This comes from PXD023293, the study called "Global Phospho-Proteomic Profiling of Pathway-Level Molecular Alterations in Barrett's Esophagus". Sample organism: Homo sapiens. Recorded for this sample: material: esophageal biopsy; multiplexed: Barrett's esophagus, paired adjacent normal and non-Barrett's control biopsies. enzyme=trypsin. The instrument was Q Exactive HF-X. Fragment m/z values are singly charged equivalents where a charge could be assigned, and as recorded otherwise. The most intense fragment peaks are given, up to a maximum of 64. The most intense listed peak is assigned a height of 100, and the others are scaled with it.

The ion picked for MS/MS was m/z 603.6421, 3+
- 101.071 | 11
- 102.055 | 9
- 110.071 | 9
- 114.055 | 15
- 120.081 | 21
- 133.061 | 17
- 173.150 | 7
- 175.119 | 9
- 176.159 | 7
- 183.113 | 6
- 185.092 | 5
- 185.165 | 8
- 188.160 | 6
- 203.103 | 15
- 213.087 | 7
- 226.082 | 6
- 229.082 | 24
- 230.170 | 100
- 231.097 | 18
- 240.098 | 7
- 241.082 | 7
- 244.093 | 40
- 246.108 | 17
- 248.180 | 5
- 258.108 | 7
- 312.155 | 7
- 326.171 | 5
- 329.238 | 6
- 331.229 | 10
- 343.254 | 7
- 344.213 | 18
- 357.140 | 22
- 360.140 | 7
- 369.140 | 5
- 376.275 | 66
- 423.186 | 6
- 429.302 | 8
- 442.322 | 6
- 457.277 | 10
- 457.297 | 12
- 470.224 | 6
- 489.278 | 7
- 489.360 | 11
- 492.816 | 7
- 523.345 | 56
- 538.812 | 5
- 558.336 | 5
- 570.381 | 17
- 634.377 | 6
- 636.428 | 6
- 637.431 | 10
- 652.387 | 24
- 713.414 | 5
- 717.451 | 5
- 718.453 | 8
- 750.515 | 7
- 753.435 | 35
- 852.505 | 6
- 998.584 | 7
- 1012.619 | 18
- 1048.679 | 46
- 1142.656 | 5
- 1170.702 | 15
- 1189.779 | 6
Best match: (+42.01)-ADQLTEEQVTEFK(+229.16)
Probability correct: 0.99
Elemental formula: C76[13C]4H126N17[15N]O29
Theoretical neutral mass: 1807.9043 Da
Mass error: +0.1 ppm
Matched intensity: 46%
Bond coverage: 9 of 12
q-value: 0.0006
Source protein: Calmodulin-like protein 3 (CALML3, P27482)
Protein positions: 2-14
Peaks accounted for:
y1	376.275
y2	523.345
y3	652.387
y4	753.435
y5	852.505
b1	114.055
b2	229.082
b3	357.140
b4	470.224
y3-H2O	634.377
internal TEE	360.140
imm. Q	101.071
imm. E	102.055
imm. F	120.081
cleaved tag	230.170